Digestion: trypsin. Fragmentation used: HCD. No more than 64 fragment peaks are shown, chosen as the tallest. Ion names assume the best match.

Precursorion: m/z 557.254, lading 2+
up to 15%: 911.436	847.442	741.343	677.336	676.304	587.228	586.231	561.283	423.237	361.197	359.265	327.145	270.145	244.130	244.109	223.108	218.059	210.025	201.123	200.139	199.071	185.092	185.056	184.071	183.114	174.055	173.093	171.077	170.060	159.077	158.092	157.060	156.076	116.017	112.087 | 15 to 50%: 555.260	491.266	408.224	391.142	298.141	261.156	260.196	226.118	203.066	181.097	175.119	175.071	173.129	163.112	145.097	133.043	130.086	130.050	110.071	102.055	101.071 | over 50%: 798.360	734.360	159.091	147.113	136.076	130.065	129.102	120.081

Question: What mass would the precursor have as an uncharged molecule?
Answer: That works out to 1112.493 Da: (m/z − 1.00728) × 2.

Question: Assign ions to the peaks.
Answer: 147.113 (y(1) +K) | 261.156 (y(2) +N) | 408.224 (y(3) +F) | 555.260 (y(4) +M[+15.9949]) | 741.343 (y(5) +W) | 798.360 (y(6) +G) | 911.436 (y(7) +L) | 203.066 (b(2) +DS) | 129.102 (y(1)-H2O) | 130.086 (y(1)-NH3) | 244.130 (y(2)-NH3) | 677.336 (y(5)-CH4SO) | 734.360 (y(6)-CH4SO) | 847.442 (y(7)-CH4SO) | 185.056 (b(2)-H2O) | 298.141 (b(3)-H2O) | 175.071 (a(2)) | 391.142 (internal GWM[+15.9949]) | 120.081 (immonium F) | 159.091 (immonium W)

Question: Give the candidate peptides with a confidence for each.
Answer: DSLGWM[+15.9949]FNK
How sure: 99%

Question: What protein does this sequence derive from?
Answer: Testican-1 (SPOCK1, Q08629), residues 247 to 255.